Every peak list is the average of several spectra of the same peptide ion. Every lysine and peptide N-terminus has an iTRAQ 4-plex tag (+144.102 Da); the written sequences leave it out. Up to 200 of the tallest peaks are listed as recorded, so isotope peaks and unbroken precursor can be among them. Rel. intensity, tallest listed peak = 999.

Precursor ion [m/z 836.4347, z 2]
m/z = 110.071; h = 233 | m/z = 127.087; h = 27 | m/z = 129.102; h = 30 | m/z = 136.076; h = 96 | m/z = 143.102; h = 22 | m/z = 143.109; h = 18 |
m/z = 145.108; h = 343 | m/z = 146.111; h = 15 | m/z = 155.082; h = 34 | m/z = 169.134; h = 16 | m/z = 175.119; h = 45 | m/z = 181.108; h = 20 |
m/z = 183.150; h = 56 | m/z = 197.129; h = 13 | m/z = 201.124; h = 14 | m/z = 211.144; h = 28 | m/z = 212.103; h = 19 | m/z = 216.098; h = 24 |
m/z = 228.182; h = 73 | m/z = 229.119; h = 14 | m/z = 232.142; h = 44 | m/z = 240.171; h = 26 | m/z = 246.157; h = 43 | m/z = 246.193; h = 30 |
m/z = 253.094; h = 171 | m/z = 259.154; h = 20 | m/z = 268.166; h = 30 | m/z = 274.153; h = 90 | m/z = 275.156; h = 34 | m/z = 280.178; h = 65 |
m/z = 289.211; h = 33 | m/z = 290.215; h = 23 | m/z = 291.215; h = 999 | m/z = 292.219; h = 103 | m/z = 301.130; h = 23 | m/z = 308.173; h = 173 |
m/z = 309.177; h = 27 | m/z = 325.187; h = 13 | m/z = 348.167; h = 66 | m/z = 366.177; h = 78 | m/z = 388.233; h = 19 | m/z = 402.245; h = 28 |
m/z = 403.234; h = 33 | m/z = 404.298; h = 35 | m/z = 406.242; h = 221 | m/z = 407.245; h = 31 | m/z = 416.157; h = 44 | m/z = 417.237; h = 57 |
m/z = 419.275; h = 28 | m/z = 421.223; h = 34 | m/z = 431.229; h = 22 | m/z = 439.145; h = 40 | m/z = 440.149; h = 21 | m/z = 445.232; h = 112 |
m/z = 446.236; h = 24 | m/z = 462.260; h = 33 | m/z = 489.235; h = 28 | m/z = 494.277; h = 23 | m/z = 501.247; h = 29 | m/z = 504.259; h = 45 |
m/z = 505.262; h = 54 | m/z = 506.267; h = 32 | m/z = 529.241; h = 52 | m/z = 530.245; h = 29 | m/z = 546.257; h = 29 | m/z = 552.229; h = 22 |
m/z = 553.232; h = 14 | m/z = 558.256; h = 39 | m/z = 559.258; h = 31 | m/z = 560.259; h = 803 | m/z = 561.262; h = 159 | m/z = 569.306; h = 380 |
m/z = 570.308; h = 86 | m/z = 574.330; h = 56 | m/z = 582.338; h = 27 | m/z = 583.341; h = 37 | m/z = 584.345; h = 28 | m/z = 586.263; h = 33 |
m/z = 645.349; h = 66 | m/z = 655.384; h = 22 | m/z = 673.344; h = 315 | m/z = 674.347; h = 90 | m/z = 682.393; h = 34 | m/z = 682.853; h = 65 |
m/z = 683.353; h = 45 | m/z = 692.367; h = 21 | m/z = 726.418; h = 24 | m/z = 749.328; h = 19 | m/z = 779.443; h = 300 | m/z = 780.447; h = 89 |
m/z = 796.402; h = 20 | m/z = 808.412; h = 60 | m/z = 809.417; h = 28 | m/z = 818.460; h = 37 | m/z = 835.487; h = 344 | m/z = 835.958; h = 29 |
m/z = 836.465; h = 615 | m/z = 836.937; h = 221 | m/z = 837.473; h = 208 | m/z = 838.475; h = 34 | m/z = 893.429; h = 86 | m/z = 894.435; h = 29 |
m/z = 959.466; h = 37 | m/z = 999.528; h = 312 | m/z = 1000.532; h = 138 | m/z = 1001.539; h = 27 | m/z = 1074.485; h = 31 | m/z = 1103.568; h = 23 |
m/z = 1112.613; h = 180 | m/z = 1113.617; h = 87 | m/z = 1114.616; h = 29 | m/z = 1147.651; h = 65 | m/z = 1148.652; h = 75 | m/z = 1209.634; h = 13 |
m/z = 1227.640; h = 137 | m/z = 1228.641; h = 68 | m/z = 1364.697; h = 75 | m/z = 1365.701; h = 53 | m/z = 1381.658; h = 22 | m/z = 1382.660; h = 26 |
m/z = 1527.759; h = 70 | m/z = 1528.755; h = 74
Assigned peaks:
* 291.215 = y1 +K
* 406.242 = y2 +D
* 569.306 = y3 +Y
* 682.393 = y4 +I
* 779.443 = y5 +P
* 999.528 = y7 +YG
* 1112.613 = y8 +L
* 1227.640 = y9 +D
* 1364.697 = y10 +H
* 682.853 = y10²⁺
* 308.173 = b1 +Y
* 445.232 = b2 +H
* 560.259 = b3 +D
* 673.344 = b4 +L
* 893.429 = b6 +YG
* 1103.568 = b8 +PI
* 1381.658 = b10 +YD
* 388.233 = y2-H2O
* 818.460 = y6-H2O
* 1209.634 = y9-H2O
* 280.178 = a1
* 417.237 = a2
* 645.349 = a4
* 127.087 = int(GP-CO)
* 155.082 = int(GP)
* 183.150 = int(PI-CO)
* 201.124 = int(DL-CO)
* 211.144 = int(PI)
* 229.119 = int(DL)
* 253.094 = int(HD)
* 268.166 = int(GPI)
* 366.177 = int(HDL)
* 431.229 = int(LYGP)
* 489.235 = int(PIYD)
* 529.241 = int(HDLY)
* 110.071 = imm H
* 136.076 = imm Y
* 145.108 = cleaved tag
* 146.111 = cleaved tag isotope
* 292.219 = y1 isotope
* 309.177 = b1 isotope
* 407.245 = y2 isotope
* 446.236 = b2 isotope
* 530.245 = int(HDLY) isotope
* 561.262 = b3 isotope
* 570.308 = y3 isotope
* 674.347 = b4 isotope
* 683.353 = y10²⁺ isotope
* 780.447 = y5 isotope
* 894.435 = b6 isotope
* 1000.532 = y7 isotope
* 1001.539 = y7 2nd isotope
* 1113.617 = y8 isotope
* 1114.616 = y8 2nd isotope
* 1228.641 = y9 isotope
* 1365.701 = y10 isotope
* 1382.660 = b10 isotope
Potential peptides:
1. YHDLYGPIYDK	0.99
Molecular formula: C74[13C]6H114N16[15N]2O21
Monoisotopic mass: 1670.8548 Da

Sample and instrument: Organism(s): Plasmodium falciparum. Frag. method: HCD.